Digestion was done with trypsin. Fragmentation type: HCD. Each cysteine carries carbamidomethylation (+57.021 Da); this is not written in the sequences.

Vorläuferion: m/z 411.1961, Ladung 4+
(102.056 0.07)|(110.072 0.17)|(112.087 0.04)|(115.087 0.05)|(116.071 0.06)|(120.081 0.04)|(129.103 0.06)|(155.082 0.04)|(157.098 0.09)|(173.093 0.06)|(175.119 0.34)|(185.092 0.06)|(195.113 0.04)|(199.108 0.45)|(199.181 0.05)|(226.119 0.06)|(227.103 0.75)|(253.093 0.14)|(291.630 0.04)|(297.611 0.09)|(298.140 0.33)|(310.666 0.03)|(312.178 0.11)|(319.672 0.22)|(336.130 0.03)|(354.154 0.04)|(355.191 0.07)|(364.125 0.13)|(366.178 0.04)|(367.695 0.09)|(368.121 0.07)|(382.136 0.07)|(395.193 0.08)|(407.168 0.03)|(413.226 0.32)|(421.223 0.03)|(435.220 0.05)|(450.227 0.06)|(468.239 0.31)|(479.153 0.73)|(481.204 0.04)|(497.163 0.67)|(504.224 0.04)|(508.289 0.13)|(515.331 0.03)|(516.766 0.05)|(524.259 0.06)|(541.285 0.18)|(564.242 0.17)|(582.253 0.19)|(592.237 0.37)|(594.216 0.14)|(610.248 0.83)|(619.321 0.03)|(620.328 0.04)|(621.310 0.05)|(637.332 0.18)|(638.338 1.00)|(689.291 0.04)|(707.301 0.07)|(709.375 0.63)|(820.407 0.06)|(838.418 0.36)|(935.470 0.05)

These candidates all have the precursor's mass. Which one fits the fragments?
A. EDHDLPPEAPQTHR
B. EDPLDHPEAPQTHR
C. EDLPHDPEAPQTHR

It's A: EDHDLPPEAPQTHR.

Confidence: 99%
Peaks accounted for:
- y5, 638.338
- b5, 610.248
- internal-PE, 227.103
- b4-H2O, 479.153
- b4, 497.163
- y6, 709.375
- internal-PE-CO, 199.108
- b5-H2O, 592.237
- y7, 838.418
- y1, 175.119
- internal-PEA, 298.140
- y3, 413.226
- y8 2+, 468.239
- y5 2+, 319.672
- a5, 582.253
- y4, 541.285
- imm H, 110.072
- internal-DH, 253.093
- b3-H2O, 364.125
- y2, 312.178
- internal-PPEA, 395.193
- b3, 382.136
- y6 2+, 355.191
- internal-DHD, 368.121
- b6, 707.301
- a1, 102.056
- internal-PQ, 226.119
- y4-NH3, 524.259
- y7-H2O, 820.407
- y8, 935.470
- y5-NH3, 621.310
- y9 2+, 516.766
- b6 2+, 354.154
- b6-H2O, 689.291
- internal-DHDL, 481.204
- y5-H2O, 620.328
- internal-PP, 195.113
- imm R-NH3, 112.087
- internal-HDL, 366.178
- y5-H2O 2+, 310.666